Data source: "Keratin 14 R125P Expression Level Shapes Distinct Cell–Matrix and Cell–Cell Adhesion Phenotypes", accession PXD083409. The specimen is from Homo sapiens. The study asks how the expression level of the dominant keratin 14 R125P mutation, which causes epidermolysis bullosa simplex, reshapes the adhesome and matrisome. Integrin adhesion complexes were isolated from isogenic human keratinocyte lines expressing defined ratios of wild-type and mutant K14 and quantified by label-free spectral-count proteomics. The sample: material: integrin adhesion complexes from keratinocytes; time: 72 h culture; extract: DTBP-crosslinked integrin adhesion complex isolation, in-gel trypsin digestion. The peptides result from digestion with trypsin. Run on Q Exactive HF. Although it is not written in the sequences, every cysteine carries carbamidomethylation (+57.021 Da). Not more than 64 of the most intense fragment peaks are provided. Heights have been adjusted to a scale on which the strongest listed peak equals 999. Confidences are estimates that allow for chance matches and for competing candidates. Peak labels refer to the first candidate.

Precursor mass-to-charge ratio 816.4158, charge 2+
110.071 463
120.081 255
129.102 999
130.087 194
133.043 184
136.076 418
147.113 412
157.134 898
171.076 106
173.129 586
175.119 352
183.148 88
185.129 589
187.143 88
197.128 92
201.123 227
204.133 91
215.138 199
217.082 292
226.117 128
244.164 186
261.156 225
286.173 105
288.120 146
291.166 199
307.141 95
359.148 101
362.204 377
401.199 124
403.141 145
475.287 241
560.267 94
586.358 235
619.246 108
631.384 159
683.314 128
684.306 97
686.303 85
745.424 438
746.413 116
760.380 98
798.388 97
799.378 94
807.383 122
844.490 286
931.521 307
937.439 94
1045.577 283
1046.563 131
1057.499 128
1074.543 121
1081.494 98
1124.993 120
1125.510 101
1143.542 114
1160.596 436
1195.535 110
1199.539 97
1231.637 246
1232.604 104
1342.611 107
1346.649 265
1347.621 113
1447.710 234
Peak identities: 129.102 = y_1-H2O+ | 130.087 = y_1-NH3+ | 147.113 = y_1+ | 157.134 = a_2+ | 185.129 = b_2+ | 187.143 = internal LT-CO | 197.128 = internal LT-H2O | 215.138 = internal LT | 217.082 = internal TD | 261.156 = y_2+ | 286.173 = b_3+ | 288.120 = internal TDA | 362.204 = y_3+ | 401.199 = b_4+ | 475.287 = y_4+ | 631.384 = y_5+ | 745.424 = y_6+ | 844.490 = y_7+ | 931.521 = y_8+ | 1045.577 = y_9+ | 1160.596 = y_10+ | 1231.637 = y_11+ | 1346.649 = y_12+ | 1447.710 = y_13+
Peptide candidates:
- ALTDADNSVNK[Formyl]LTNK (prob. 90%)
Chemical formula: C67H114N20O27
Theoretical neutral mass: 1630.8162 Da
Precursor mass error: +0.5 ppm
Protein: Laminin subunit alpha-3 (LAMA3, Q16787)
Protein positions: 2331-2345
Measured neutral mass: 1630.817 Da
Residues whose order the peaks leave open: A1-L2